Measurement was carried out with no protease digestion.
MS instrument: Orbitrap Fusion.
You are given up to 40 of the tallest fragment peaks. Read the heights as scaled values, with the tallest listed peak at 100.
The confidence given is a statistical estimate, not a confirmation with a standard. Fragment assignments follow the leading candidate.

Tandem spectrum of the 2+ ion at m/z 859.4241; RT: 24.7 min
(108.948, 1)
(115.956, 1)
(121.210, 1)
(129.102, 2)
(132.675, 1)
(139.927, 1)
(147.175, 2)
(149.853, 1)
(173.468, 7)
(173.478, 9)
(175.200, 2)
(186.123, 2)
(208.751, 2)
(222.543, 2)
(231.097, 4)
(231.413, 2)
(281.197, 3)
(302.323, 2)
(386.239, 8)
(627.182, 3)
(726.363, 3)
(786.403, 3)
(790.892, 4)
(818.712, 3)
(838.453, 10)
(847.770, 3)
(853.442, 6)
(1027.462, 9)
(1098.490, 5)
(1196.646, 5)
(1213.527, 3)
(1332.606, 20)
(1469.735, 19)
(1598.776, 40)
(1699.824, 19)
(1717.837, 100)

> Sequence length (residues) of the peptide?
Length: 16 residues.

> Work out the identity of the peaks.
y9 (1027.462); y10 (1098.490); y12 (1332.606); b2 (186.123); b4 (386.239); b8 (838.453); b11 (1196.646); b14 (1469.735); b15 (1598.776); y2-H2O (231.097); b3-H2O (281.197); b14-H2O(2+) (726.363); b15-H2O(2+) (790.892); precursor (1717.837)

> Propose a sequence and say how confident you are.
GKLSPHAFKTESGEET, high